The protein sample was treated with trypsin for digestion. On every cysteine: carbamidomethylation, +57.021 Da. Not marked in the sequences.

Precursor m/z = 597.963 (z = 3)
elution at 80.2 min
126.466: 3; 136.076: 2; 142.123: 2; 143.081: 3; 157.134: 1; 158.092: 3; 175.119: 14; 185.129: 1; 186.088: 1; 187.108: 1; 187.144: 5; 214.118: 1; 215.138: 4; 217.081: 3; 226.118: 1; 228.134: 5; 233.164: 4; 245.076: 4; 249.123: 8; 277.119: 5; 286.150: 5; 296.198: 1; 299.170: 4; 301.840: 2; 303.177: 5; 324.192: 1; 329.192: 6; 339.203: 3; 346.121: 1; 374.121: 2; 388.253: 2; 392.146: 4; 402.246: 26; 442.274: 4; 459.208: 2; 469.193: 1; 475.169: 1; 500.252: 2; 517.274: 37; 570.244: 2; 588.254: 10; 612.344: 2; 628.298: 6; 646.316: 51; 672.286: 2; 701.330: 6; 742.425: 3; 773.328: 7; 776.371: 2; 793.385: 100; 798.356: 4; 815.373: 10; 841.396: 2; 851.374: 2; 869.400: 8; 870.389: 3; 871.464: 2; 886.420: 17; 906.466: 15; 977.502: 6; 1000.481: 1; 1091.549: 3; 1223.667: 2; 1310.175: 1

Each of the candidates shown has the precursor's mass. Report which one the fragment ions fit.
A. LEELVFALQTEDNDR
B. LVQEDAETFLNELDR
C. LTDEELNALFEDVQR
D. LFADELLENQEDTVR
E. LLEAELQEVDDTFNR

C, which is LTDEELNALFEDVQR. Matched fragment ions of the b and y series: 1 for A, 4 for B, 15 for C, 1 for D and 1 for E.

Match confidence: high, 99%
Interpreted peaks: {"793.39": "y6", "646.32": "y5", "517.27": "y4", "402.25": "y3", "886.42": "b8", "906.47": "y7", "175.12": "y1", "588.25": "b5", "815.37": "b7", "249.12": "internal FE-CO", "869.40": "b8-NH3", "977.50": "y8", "628.30": "y5-H2O", "701.33": "b6", "187.14": "a2", "286.15": "y2-NH3", "303.18": "y2", "277.12": "internal FE", "228.13": "internal LN", "215.14": "b2", "392.15": "internal FED", "798.36": "b7-NH3", "299.17": "internal LNA", "245.08": "internal DE", "217.08": "internal TD", "158.09": "y1-NH3", "1091.55": "y9", "459.21": "b4", "374.12": "internal DEE", "570.24": "b5-H2O", "500.25": "y4-NH3", "157.13": "internal AL-CO", "475.17": "internal TDEE", "185.13": "internal AL", "186.09": "internal NA"}